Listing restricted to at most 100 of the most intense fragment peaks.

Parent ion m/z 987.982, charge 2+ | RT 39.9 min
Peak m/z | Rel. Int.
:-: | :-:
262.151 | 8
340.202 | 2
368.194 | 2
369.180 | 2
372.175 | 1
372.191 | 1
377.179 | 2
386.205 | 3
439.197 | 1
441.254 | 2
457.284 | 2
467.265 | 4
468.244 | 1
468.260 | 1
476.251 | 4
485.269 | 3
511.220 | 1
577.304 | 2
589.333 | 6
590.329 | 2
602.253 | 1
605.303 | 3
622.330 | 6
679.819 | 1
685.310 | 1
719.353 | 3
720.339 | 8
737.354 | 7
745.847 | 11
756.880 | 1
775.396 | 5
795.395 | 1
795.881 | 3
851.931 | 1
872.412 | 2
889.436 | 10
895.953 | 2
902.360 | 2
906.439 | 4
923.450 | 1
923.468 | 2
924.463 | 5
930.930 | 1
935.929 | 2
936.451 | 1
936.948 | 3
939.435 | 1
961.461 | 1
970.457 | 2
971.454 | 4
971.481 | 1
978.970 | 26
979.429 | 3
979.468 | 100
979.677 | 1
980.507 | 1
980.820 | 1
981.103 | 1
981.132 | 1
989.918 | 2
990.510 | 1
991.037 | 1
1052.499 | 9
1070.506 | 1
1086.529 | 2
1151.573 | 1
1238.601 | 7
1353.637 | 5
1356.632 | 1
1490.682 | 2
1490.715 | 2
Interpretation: QGSIVHDSVYNGEIVDSR [0.99]
Mods: none | Molecular formula: C83H131N25O31 | Bonds covered: 13 of 17 | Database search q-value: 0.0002 | Order not shown by the fragments: Q1-S3, G12-E13, S17-R18
Fragment ions:
- y2, 262.151
- b4-H2O, 368.194
- b4-NH3, 369.180
- y3, 377.179
- b4, 386.205
- int(VHDS), 439.197
- b5-H2O, 467.265
- b5-NH3, 468.244
- y4, 476.251
- b5, 485.269
- y5, 589.333
- b6-NH3, 605.303
- b6, 622.330
- b13-NH3 2+, 685.310
- b7-H2O, 719.353
- b7-NH3, 720.339
- b7, 737.354
- y13 2+, 745.847
- y7, 775.396
- y14 2+, 795.395
- y15 2+, 851.931
- y8-NH3, 872.412
- y8, 889.436
- b9-NH3, 906.439
- b9, 923.450
- parent-H2O 2+, 978.970
- parent-NH3 2+, 979.468
- y9, 1052.499
- b10, 1086.529
- y10, 1151.573
- y11, 1238.601
- y12, 1353.637
- y13, 1490.682

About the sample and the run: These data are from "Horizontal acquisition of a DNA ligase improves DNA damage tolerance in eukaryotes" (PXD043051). The material is from Adineta vaga. Recorded for this sample: material: whole animal soluble protein extract. The digest was prepared with trypsin. Acquired on timsTOF Pro.